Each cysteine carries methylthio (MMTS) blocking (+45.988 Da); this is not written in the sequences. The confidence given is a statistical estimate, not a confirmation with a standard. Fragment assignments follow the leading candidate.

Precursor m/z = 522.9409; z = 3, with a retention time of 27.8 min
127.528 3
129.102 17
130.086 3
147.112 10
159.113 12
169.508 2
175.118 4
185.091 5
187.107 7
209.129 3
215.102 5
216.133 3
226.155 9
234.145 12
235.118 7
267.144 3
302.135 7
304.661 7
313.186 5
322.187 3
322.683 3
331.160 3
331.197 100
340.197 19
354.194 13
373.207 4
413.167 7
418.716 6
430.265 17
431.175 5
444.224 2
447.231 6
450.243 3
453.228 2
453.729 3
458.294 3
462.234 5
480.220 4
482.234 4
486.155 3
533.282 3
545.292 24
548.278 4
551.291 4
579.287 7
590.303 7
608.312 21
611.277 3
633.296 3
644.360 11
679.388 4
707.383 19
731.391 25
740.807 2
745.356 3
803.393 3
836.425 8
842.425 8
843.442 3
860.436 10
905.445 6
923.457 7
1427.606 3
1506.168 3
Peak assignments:
- y1, 147.112
- y2, 234.145
- y3, 331.197
- y4, 430.265
- y5, 545.292
- y6, 644.360
- y6++, 322.683
- y7, 731.391
- y8, 860.436
- b2, 226.155
- b4, 450.243
- b5, 551.291
- b6, 608.312
- b6++, 304.661
- b7, 707.383
- b7++, 354.194
- b8, 836.425
- b8++, 418.716
- b9, 923.457
- b9++, 462.234
- y1-H2O, 129.102
- y1-NH3, 130.086
- y2-H2O, 216.133
- y3-H2O, 313.186
- y8-H2O, 842.425
- b2-NH3, 209.129
- b5-H2O, 533.282
- b5-H2O++, 267.144
- b6-H2O, 590.303
- b9-H2O, 905.445
- b9-H2O++, 453.228
- a7, 679.388
- internal SV-CO, 159.113
- internal PS, 185.091
- internal SV, 187.107
- internal VD, 215.102
- internal PH, 235.118
- internal SVD, 302.135
- internal ESVD, 431.175
- internal PHSTG, 480.220
- internal PHSTGV, 579.287
- b9-H2O++ M+1, 453.729
What it could be:
* KPHSTGVESVDVPSK (99%)
Modified residues: none; Calculated monoisotopic mass: 1565.8049 Da; Error: -2.6 ppm; Share of listed intensity explained: 83%; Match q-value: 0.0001; Neutral mass: 1565.801 Da; Residues the ladder does not order: K1-P2, H3-S4

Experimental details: The sample analysed here came from Marchantia polymorpha. The digestion used trypsin. These are HCD spectra acquired on Orbitrap Exploris 480.